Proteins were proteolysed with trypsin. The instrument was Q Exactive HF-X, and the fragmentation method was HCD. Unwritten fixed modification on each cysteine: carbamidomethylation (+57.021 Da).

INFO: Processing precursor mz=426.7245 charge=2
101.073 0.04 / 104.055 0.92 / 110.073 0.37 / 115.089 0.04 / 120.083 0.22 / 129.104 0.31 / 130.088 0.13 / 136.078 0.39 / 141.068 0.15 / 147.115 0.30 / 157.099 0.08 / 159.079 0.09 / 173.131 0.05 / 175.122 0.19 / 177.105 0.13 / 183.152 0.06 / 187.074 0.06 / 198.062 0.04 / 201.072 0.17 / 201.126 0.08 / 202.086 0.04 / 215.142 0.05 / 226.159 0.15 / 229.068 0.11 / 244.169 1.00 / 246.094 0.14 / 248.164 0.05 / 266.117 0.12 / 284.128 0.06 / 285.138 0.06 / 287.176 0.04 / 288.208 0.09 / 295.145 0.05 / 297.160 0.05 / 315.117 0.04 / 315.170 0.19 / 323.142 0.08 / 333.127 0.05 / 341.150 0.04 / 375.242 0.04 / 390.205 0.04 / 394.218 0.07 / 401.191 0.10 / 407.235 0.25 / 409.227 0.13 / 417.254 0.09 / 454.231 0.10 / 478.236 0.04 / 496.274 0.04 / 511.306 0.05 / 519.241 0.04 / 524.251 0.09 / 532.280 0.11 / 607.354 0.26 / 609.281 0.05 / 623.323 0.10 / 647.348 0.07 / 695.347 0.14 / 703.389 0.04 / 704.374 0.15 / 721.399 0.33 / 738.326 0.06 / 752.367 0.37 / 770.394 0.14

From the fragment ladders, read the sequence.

In neutral form, the 2+ precursor at m/z 426.7245 has a mass of 851.434 Da.

The y series goes from the C-terminus, and its starting value is water plus a proton (19.018):
y1 147.115: +128.097 = K
y2 244.169: +97.054 = P
y3 407.235: +163.066 = Y
y5 607.354: +200.119 = a gap (could be L/I + S, or T + V, in either order)
y6 721.399: +114.045 = N
The last y ion falls 131.04 short of MH+, which corresponds to M

b ladder from the N-terminus, baseline proton = 1.007:
b2 246.094: +245.087 = a gap (could be M + N, in either order)
b3 333.127: +87.033 = S
b5 609.281: +276.154 = a gap (could be L/I + Y, in either order)
Final b -> MH+ less water: 225.15 = a gap (could be K + P, in either order)

Between the cleavages of b 333.127 and y 407.235, by the precursor mass: 113.09 = L/I

Result: MNSLYPK, 851.421 Da (calculated). The mass differences alone cannot distinguish L from I.

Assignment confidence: 0.99
Fragment matches: [(104.055, "imm. M"), (129.104, "y1-H2O"), (130.088, "y1-NH3"), (136.078, "imm. Y"), (147.115, "y1"), (173.131, "int(SL-CO)"), (201.126, "int(SL)"), (202.086, "int(NS)"), (226.159, "y2-H2O"), (229.068, "b2-NH3"), (244.169, "y2"), (246.094, "b2"), (297.160, "int(NSL-H2O)"), (315.117, "b3-H2O"), (315.170, "int(NSL)"), (333.127, "b3"), (390.205, "y3-NH3"), (407.235, "y3"), (478.236, "int(NSLY)"), (607.354, "y5"), (609.281, "b5"), (703.389, "y6-H2O"), (704.374, "y6-NH3"), (721.399, "y6")]